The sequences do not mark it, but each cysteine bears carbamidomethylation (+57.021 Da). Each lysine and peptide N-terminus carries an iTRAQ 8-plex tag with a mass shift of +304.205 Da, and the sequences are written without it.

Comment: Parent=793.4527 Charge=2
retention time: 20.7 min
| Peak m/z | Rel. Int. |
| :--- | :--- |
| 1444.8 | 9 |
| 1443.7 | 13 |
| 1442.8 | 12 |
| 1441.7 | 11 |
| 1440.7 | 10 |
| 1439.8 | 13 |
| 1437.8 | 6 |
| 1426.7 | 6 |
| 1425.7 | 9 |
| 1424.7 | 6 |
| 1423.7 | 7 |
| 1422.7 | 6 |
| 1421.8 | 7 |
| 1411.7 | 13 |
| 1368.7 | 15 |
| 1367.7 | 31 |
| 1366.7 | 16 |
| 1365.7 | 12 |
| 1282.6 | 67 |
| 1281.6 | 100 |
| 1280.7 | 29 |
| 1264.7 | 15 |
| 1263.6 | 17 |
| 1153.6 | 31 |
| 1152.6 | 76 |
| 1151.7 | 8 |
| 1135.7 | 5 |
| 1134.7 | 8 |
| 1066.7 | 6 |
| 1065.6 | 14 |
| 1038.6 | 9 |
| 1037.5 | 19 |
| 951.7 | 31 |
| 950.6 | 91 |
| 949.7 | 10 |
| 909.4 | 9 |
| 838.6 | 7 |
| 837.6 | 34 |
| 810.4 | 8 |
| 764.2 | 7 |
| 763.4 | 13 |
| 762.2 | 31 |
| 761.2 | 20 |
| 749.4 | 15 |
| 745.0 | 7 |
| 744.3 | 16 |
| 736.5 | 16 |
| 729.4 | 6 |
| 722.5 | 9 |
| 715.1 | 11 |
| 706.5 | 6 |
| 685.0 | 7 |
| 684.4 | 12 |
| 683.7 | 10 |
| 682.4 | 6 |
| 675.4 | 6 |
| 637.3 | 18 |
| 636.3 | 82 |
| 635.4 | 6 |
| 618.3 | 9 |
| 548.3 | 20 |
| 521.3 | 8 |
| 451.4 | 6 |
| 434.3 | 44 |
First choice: ESDITKER (very high, 99%)
Elemental formula: C53[13C]14H116N18[15N]2O23; Monoisotopic mass: 1584.8933 Da; Precursor error: -1.5 ppm; Bonds covered: 6 of 7; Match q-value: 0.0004; Source protein: T-complex protein 1 subunit alpha (Tcp1, P28480); Protein positions: 267-274; Observed mass: 1584.891 Da
Ion assignments: {"950.6": "y5", "636.3": "b3", "1152.6": "y7", "434.3": "b1", "837.6": "y4", "951.7": "y5 iso1", "1153.6": "y7 iso1", "637.3": "b3 iso1", "736.5": "y3", "749.4": "b4", "1065.6": "y6", "1411.7": "b7", "618.3": "b3-H2O", "521.3": "b2", "1134.7": "y7-H2O", "838.6": "y4 iso1", "706.5": "b7²⁺", "1066.7": "y6 iso1"}

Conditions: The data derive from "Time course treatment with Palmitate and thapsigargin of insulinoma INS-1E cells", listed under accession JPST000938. This sample is of Rattus rattus origin. Experimental condition: material: INS-1E insulinoma cells; strain: INS-1E. Protein digestion was performed with trypsin. How were the spectra acquired? On LTQ Orbitrap Velos, using CID. Fragment tolerance: 0.5 m/z.